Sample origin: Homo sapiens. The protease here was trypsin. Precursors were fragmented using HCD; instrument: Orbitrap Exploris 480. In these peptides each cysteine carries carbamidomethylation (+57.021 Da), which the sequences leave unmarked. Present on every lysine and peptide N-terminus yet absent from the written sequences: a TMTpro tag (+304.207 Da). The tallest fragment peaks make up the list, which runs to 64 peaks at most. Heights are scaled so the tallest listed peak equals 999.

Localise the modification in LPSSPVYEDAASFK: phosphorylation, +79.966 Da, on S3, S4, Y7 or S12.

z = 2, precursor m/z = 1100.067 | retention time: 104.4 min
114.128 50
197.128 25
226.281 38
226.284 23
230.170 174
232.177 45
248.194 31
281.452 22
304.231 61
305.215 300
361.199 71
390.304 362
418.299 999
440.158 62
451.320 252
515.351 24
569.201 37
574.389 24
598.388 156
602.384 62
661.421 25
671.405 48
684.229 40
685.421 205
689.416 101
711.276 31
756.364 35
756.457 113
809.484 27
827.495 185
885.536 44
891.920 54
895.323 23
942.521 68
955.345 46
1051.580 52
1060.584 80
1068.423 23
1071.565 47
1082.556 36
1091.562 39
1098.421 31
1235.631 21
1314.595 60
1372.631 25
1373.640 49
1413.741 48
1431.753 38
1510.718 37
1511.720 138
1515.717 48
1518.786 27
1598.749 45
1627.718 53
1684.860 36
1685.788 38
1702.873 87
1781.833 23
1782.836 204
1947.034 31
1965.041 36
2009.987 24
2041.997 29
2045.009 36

The answer is Y7, corresponding to LPSSPVY[Phospho]EDAASFK. Supporting ion data: b4+ at 689.416, b6+ at 885.536 and y8+ at 1314.595. Fit: Y7, not S4. Looking at b3+ at 602.384, b4+ at 689.416 and y8+ at 1314.595, the match is with Y7, not with S3. Checked against y3+ at 685.421, y4+ at 756.457 and y5+ at 827.495: Y7 fits, no fit for S12.

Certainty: near certain, 99%
Fragment matches: int(PV) (197.128) | cleaved tag (305.215) | a1+ (390.304) | b1+ (418.299) | int(PVY[Phospho]) (440.158) | y1+ (451.320) | b2+ (515.351) | int(PVY[Phospho]E) (569.201) | a3+ (574.389) | y2+ (598.388) | b3+ (602.384) | a4+ (661.421) | b4-H2O+ (671.405) | int(PVY[Phospho]ED) (684.229) | y3+ (685.421) | b4+ (689.416) | int(PSSPVY[Phospho]) (711.276) | y4+ (756.457) | y5-H2O+ (809.484) | y5+ (827.495) | b6+ (885.536) | y6+ (942.521) | y7+ (1071.565) | precursor-NH3++ (1091.562) | y8+ (1314.595) | b9+ (1372.631) | y10+ (1510.718) | y13+ (1781.833)